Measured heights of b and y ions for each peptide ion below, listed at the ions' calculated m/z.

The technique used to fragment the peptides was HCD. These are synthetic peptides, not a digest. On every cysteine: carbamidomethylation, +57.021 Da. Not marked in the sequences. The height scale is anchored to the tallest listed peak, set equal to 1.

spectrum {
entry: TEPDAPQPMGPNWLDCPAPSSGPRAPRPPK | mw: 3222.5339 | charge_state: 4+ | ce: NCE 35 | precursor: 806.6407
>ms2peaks
147.1128, 0.12 "y1"
171.1128, 0.05 "y3^2+"
231.0975, 0.18 "b2"
244.1656, 0.20 "y2"
341.2183, 0.13 "y3"
497.3195, 0.07 "y4"
514.2144, 0.13 "b5"
575.3280, 0.05 "y11^2+"
623.8544, 0.23 "y12^2+"
659.3729, 0.14 "y13^2+"
707.8993, 1.00 "y14^2+"
734.0408, 0.07 "y20^3+"
739.3257, 0.13 "b7"
787.9146, 0.89 "y15^2+"
829.0791, 0.22 "y23^3+"
845.4281, 0.84 "y16^2+"
901.9702, 0.45 "y17^2+"
995.0098, 0.18 "y18^2+"
1129.0684, 0.07 "y21^2+"
1243.1150, 0.09 "y23^2+"
}

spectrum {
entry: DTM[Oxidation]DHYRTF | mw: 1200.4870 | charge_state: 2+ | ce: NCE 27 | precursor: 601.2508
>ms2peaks
166.0863, 0.06 "y1"
217.0819, 0.13 "b2"
267.1339, 0.12 "y2"
362.1823, 0.24 "y5^2+"
364.1173, 0.06 "b3"
419.6957, 0.06 "y6^2+"
423.2350, 0.35 "y3"
468.1874, 0.36 "b7^2+"
479.1442, 0.10 "b4"
493.2134, 0.73 "y7^2+"
518.7113, 0.32 "b8^2+"
543.7373, 1.00 "y8^2+"
586.2984, 0.70 "y4"
616.2031, 0.22 "b5"
723.3573, 0.54 "y5"
779.2665, 0.13 "b6"
838.3842, 0.59 "y6"
935.3676, 0.12 "b7"
985.4196, 0.15 "y7"
}

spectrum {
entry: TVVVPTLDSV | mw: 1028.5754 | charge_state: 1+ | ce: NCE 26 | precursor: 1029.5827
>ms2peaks
201.1234, 0.03 "b2"
205.1183, 0.01 "y2"
300.1918, 0.19 "b3"
320.1452, 0.01 "y3"
399.2602, 0.08 "b4"
433.2293, 0.02 "y4"
496.3130, 0.01 "b5"
534.2770, 0.01 "y5"
597.3607, 0.02 "b6"
631.3297, 1.00 "y6"
710.4447, 0.04 "b7"
730.3981, 0.15 "y7"
825.4716, 0.02 "b8"
829.4666, 0.03 "y8"
912.5037, 0.02 "b9"
}

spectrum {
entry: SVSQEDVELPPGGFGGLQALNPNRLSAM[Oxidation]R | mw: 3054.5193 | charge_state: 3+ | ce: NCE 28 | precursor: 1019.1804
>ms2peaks
175.1190, 0.06 "y1"
187.1077, 0.10 "b2"
375.2080, 0.02 "y6^2+"
402.1983, 0.03 "b4"
531.2409, 0.08 "b5"
646.2679, 0.07 "b6"
745.3363, 0.05 "b7"
749.4087, 0.02 "y6"
874.3788, 0.04 "b8"
937.9863, 0.03 "y18^2+"
960.5043, 0.02 "y8"
986.5127, 0.10 "y19^2+"
1035.0391, 1.00 "y20^2+"
1091.5812, 0.11 "y21^2+"
1156.1024, 0.14 "y22^2+"
1205.6366, 0.04 "y23^2+"
1263.1501, 0.05 "y24^2+"
1327.6714, 0.03 "y25^2+"
}

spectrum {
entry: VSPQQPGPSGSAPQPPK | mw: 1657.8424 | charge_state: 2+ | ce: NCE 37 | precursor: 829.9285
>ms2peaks
147.1128, 0.03 "y1"
187.1077, 0.02 "b2"
244.1656, 0.19 "y2"
284.1605, 0.01 "b3"
341.2183, 1.00 "y3"
412.2191, 0.03 "b4"
469.2769, 0.01 "y4"
511.7669, 0.01 "y11^2+"
540.2776, 0.03 "b5"
560.2933, 0.06 "y12^2+"
566.3297, 0.27 "y5"
624.3226, 0.01 "y13^2+"
637.3668, 0.06 "y6"
724.3988, 0.02 "y7"
736.8782, 0.01 "y15^2+"
781.4203, 0.06 "y8"
868.4523, 0.03 "y9"
965.5051, 0.09 "y10"
1022.5266, 0.10 "y11"
1119.5793, 0.63 "y12"
1247.6378, 0.01 "y13"
1375.6964, 0.01 "y14"
}

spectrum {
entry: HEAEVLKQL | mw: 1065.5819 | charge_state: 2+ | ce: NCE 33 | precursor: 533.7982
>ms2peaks
132.1019, 0.07 "y1"
260.1605, 0.28 "y2"
267.1088, 0.78 "b2"
338.1459, 0.14 "b3"
388.2554, 0.24 "y3"
404.2216, 0.01 "b7^2+"
467.1885, 0.51 "b4"
468.2509, 0.44 "b8^2+"
501.3395, 0.07 "y4"
566.2569, 0.97 "b5"
600.4079, 0.03 "y5"
679.3409, 1.00 "b6"
729.4505, 0.02 "y6"
800.4876, 0.10 "y7"
807.4359, 0.35 "b7"
929.5302, 0.08 "y8"
}

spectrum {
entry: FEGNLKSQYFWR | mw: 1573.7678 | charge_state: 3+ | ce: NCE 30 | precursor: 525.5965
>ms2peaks
175.1190, 0.08 "y1"
277.1183, 0.27 "b2"
334.1397, 0.02 "b3"
336.1686, 0.01 "y4^2+"
361.1983, 0.11 "y2"
507.7614, 0.14 "y7^2+"
508.2667, 0.27 "y3"
561.2667, 0.01 "b5"
564.3035, 0.11 "y8^2+"
621.3250, 0.05 "y9^2+"
649.8356, 1.00 "y10^2+"
671.3300, 0.18 "y4"
714.3569, 0.44 "y11^2+"
799.3886, 0.11 "y5"
886.4206, 0.65 "y6"
904.4523, 0.01 "b8"
1014.5156, 0.17 "y7"
1127.5996, 0.03 "y8"
}

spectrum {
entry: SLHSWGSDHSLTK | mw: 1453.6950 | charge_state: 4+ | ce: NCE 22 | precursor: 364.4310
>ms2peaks
147.1128, 0.16 "y1"
201.1234, 0.07 "b2"
213.1108, 0.01 "b4^2+"
234.1257, 0.02 "y6^3+"
248.1605, 0.07 "y2"
263.1363, 0.02 "y7^3+"
282.1435, 0.02 "y8^3+"
293.1714, 0.13 "y5^2+"
306.1505, 0.14 "b5^2+"
336.4825, 0.06 "b9^3+"
338.1823, 0.13 "b3"
350.6848, 0.09 "y6^2+"
361.2445, 0.04 "y3"
373.1806, 0.01 "y10^3+"
394.2009, 0.26 "y7^2+"
418.8669, 0.65 "y11^3+"
422.7116, 1.00 "y8^2+"
425.2143, 0.02 "b4"
436.8704, 0.02 "b12^3+"
448.2766, 0.16 "y4"
456.5616, 0.71 "y12^3+"
504.2201, 0.02 "b9^2+"
515.7513, 0.08 "y9^2+"
547.7361, 0.03 "b10^2+"
559.2673, 0.14 "y10^2+"
585.3355, 0.02 "y5"
627.7968, 0.02 "y11^2+"
700.3624, 0.02 "y6"
844.4159, 0.05 "y8"
}

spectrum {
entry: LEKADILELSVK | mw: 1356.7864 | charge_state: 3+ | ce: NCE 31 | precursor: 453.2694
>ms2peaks
147.1128, 0.53 "y1"
223.6523, 0.02 "y4^2+"
243.1339, 0.28 "b2"
246.1812, 0.38 "y2"
279.1501, 0.16 "b5^2+"
333.2133, 0.65 "y3"
335.6921, 0.06 "b6^2+"
344.7156, 0.05 "y6^2+"
371.2289, 0.05 "b3"
392.2342, 0.01 "b7^2+"
442.2660, 0.07 "b4"
446.2973, 0.64 "y4"
456.7555, 0.01 "b8^2+"
557.2930, 0.60 "b5"
575.3399, 1.00 "y5"
606.3477, 0.01 "b11^2+"
622.8585, 0.09 "y11^2+"
670.3770, 0.94 "b6"
688.4240, 0.32 "y6"
783.4611, 0.10 "b7"
801.5081, 0.03 "y7"
912.5037, 0.06 "b8"
916.5350, 0.05 "y8"
987.5721, 0.07 "y9"
}

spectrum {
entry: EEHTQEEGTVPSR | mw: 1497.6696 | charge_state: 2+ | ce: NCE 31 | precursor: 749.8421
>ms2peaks
175.1190, 0.07 "y1"
259.0925, 0.02 "b2"
262.1510, 0.03 "y2"
359.2037, 0.77 "y3"
396.1514, 0.38 "b3"
458.2722, 0.12 "y4"
497.1991, 0.17 "b4"
559.3198, 0.05 "y5"
616.3413, 0.29 "y6"
620.7994, 1.00 "y11^2+"
625.2576, 0.11 "b5"
685.3207, 0.11 "y12^2+"
745.3839, 0.29 "y7"
754.3002, 0.11 "b6"
874.4265, 0.35 "y8"
883.3428, 0.07 "b7"
940.3643, 0.02 "b8"
1002.4850, 0.43 "y9"
1041.4120, 0.05 "b9"
1103.5327, 0.58 "y10"
1140.4803, 0.10 "b10"
1240.5917, 0.03 "y11"
}

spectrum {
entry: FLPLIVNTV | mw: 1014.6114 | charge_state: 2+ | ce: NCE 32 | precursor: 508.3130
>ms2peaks
118.0863, 0.84 "y1"
219.1339, 0.85 "y2"
261.1598, 1.00 "b2"
358.2125, 0.34 "b3"
471.2966, 0.54 "b4"
584.3807, 0.58 "b5"
755.4662, 0.31 "y7"
}

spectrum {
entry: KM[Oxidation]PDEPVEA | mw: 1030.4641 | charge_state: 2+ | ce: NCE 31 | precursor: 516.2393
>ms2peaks
219.0975, 0.12 "y2"
276.1376, 0.13 "b2"
309.1336, 0.05 "b5^2+"
357.6600, 0.23 "b6^2+"
407.1942, 0.02 "b7^2+"
415.2187, 0.06 "y4"
488.2173, 0.07 "b4"
617.2599, 1.00 "b5"
714.3127, 0.11 "b6"
756.3410, 0.02 "y7"
813.3811, 0.46 "b7"
942.4237, 0.03 "b8"
}